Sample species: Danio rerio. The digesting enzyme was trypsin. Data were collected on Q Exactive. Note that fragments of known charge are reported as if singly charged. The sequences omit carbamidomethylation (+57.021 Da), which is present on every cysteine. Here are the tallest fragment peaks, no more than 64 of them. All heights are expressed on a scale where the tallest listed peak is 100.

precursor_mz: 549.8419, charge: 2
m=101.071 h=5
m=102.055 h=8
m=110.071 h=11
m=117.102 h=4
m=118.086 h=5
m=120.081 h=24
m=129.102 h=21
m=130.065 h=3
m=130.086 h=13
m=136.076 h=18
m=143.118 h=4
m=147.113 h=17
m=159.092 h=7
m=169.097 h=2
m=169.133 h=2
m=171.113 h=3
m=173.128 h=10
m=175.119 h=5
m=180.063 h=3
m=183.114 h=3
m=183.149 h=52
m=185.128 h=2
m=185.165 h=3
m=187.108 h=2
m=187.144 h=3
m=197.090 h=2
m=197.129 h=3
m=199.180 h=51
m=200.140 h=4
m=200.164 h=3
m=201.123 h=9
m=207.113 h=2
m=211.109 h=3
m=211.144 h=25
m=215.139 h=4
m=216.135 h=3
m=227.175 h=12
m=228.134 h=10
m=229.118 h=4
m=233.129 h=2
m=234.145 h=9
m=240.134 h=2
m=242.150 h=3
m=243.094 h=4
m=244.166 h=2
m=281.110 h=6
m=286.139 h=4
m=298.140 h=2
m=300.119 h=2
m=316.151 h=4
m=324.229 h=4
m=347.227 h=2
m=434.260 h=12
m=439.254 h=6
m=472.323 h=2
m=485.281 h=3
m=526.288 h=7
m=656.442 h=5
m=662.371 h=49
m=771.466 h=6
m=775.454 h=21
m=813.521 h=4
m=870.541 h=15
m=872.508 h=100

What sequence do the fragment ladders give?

With m/z 549.8419 and charge 2+, the precursor has a neutral mass of 1097.669 Da.

y-ion ladder, read starting at the C-terminus, from H2O plus a proton (19.018):
y1 147.113: +128.095 = K
y2 234.145: +87.032 = S
y3 347.227: +113.082 = L/I
y4 434.260: +87.033 = S
y6 662.371: +228.111 = a mass that would fit D + L/I, or E + V, or M + P
y7 775.454: +113.083 = L/I
y8 872.508: +97.054 = P
Intact peptide (MH+) less the final y ion: 226.17 = a gap consistent with L/I + L/I

Here is the b series, read from the N-terminus and starting from a proton (1.007):
b2 227.175: +226.168 = a gap consistent with L/I + L/I
b3 324.229: +97.054 = P

Putting the steps together: <226.168>PL<228.111>SLSK. This is not a full sequence. Each L may be isoleucine.

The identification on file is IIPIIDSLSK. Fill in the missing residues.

II accounts for the 226.168 gap (calc. 226.168).
ID accounts for the 228.111 gap (calc. 228.111).
Peptide mass: 1097.670 Da (calculated).

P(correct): 99%
Fragment matches:
y1-H2O+ 129.10
y1-NH3+ 130.09
y1+ 147.11
SL-CO internal 173.13
SL-H2O internal 183.11
IP-CO internal 183.15
a2+ 199.18
SL internal 201.12
IP internal 211.14
y2-H2O+ 216.14
b2+ 227.18
ID internal 229.12
y2+ 234.15
IDS-H2O internal 298.14
IDS internal 316.15
b3+ 324.23
y3+ 347.23
y4+ 434.26
PIID internal 439.25
PIIDS internal 526.29
y6+ 662.37
y7+ 775.45
y8+ 872.51